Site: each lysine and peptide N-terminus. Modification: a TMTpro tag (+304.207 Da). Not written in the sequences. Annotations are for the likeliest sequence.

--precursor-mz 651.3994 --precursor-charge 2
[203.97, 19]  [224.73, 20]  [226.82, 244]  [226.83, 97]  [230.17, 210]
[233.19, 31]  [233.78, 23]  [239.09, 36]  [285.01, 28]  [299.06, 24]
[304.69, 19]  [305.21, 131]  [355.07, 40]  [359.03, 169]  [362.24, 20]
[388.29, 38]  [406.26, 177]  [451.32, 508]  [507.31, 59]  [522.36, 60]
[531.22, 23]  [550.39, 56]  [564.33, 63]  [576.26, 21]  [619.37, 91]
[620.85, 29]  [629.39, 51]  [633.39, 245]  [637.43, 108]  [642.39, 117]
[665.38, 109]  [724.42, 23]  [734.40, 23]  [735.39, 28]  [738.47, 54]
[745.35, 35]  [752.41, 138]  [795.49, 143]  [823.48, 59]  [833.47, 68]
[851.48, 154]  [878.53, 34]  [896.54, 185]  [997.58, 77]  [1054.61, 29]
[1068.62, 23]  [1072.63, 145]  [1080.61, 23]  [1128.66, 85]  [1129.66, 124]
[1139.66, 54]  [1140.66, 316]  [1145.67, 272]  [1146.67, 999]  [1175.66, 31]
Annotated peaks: 451.32 (y1 +K) | 550.39 (y2 +V) | 738.47 (y4 +TS) | 795.49 (y5 +G) | 896.54 (y6 +T) | 406.26 (b1 +T) | 507.31 (b2 +T) | 564.33 (b3 +G) | 665.38 (b4 +T) | 752.41 (b5 +S) | 851.48 (b6 +V) | 878.53 (y6-H2O) | 734.40 (b5-H2O) | 833.47 (b6-H2O) | 724.42 (a5) | 823.48 (a6) | 642.39 (precursor-H2O²⁺) | 305.21 (intact tag)
Leading candidate: TTGTSVK (secure, 99%)
Chemical formula: C44[13C]14H102N10[15N]4O18; Calculated monoisotopic mass: 1300.7848 Da; Error: -0.4 ppm; Explained intensity: 35%; Backbone bonds with an ion: 6 of 6; Order not shown by the fragments: none

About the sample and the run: Cleavage enzyme: trypsin. The mass spectrometer used for acquisition was Orbitrap Fusion Lumos.